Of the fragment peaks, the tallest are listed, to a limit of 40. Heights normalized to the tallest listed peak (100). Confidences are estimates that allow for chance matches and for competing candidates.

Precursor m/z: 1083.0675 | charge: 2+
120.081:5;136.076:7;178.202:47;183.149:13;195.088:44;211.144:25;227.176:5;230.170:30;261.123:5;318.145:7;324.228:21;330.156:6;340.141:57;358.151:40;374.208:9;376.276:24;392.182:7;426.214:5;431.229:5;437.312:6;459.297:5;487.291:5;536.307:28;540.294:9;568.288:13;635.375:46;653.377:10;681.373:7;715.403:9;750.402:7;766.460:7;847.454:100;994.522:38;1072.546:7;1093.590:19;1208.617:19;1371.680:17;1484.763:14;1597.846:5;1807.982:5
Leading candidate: HGYPLILYDVFPDVC[+57.0215]K[+229.1629]
P(correct): 0.99
PTMs: carbamidomethylation on C15 and a TMT 6/10/11-plex tag on K16 | Precursor mass error: -1.2 ppm | Intensity explained: 91% | Source protein: 3-hydroxyisobutyrate dehydrogenase, mitochondrial (Hibadh, Q99L13) | Residues: 60-75 | Organism: Mus musculus | Residues whose order the peaks leave open: H1-G2, P4-L5
Marked peaks: {"120.081": "imm. F", "136.076": "imm. Y", "183.149": "int. PL-CO", "195.088": "b2", "211.144": "int. PL", "227.176": "int. LI", "230.170": "tag ion", "261.123": "int. YP", "318.145": "int. GYP", "324.228": "int. PLI", "330.156": "a3", "340.141": "b3-H2O", "358.151": "b3", "374.208": "int. YPL", "376.276": "y1", "392.182": "int. LYD", "431.229": "int. GYPL", "437.312": "int. PLIL", "487.291": "int. YPLI", "536.307": "y2", "540.294": "a5", "568.288": "b5", "635.375": "y3", "653.377": "a6", "681.373": "b6", "715.403": "int. PLILYD", "750.402": "y4", "847.454": "y5", "994.522": "y6", "1072.546": "b9", "1093.590": "y7", "1208.617": "y8", "1371.680": "y9", "1484.763": "y10", "1597.846": "y11", "1807.982": "y13"}

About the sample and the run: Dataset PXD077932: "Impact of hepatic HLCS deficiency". The sample material stems from Mus musculus. Sample conditions: run type: fraction series; material: liver; genotype: Hlcs floxed; time: 24 h fasted; tmt mix: eGFP-injected control and iCre-injected Hlcs liver knockout; fraction: 6. Enzyme: trypsin. Instrument = Orbitrap Fusion Lumos; fragmentation = HCD.